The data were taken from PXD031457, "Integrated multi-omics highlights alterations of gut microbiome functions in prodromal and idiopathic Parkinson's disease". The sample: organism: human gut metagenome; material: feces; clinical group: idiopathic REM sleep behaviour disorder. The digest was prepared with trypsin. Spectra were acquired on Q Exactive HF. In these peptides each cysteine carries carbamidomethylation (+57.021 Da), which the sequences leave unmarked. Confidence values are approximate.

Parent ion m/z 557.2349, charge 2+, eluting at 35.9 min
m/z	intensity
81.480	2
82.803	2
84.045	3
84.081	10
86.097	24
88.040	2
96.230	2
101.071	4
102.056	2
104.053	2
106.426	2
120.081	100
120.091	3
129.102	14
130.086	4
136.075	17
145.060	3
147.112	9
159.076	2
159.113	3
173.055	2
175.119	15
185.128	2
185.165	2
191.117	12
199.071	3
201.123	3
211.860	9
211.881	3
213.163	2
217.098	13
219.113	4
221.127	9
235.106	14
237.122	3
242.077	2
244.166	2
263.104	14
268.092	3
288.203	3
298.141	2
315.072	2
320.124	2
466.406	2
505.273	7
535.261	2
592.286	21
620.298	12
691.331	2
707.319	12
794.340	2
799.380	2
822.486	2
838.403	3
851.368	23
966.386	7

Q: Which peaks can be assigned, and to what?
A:
175.119  y_1 +R
288.203  y_2 +L
535.261  y_4 +SC
592.286  y_5 +G
707.319  y_6 +N(+0.98)
794.340  y_7 +S
851.368  y_8 +G
966.386  y_9 +D
263.104  b_2 +FD
320.124  b_3 +G
235.106  a_2
145.060  internal-GS
173.055  internal-DG
86.097  imm. L/I
88.040  imm. D
120.081  imm. F

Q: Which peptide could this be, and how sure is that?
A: FDGSN(+0.98)GSCLR [near certain, 99%]